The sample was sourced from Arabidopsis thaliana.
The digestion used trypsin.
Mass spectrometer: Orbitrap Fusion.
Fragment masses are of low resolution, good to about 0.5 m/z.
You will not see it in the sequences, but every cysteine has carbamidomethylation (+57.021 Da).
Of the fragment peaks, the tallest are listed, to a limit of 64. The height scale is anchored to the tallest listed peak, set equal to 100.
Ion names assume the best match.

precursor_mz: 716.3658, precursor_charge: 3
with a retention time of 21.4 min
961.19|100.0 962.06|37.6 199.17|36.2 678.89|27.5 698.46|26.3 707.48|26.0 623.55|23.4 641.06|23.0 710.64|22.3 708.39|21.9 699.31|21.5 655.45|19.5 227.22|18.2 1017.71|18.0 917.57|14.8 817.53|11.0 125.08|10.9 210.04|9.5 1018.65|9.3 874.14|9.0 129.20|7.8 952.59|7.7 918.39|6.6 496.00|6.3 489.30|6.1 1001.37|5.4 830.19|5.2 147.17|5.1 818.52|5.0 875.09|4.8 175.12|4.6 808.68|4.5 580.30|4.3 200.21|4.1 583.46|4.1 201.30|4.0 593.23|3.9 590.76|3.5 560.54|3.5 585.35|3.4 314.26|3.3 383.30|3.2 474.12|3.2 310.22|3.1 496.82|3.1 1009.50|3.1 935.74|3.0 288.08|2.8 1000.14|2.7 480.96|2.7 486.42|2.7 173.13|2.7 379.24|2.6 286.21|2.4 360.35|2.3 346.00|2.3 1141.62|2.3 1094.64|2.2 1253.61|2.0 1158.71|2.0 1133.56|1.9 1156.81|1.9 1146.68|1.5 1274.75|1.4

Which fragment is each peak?
m/z 147.17: y1
m/z 199.17: a2
m/z 227.22: b2
m/z 286.21: a3
m/z 314.26: b3
m/z 360.35: y3
m/z 383.30: b4-H2O
m/z 489.30: y4
m/z 496.00: y9^2
m/z 560.54: y10^2
m/z 641.06: y17^3
m/z 678.89: y18^3
m/z 710.64: p-H2O^3
m/z 817.53: y14^2
m/z 830.19: b15^2
m/z 874.14: y15^2
m/z 917.57: y16^2
m/z 961.19: y17^2
m/z 1017.71: y18^2

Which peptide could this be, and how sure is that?
ILSSIEQKEESKGNDENVK
Est. probability: 0.99

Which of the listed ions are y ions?
y1, y3, y4, y9, y10, y14, y15, y16, y17 and y18.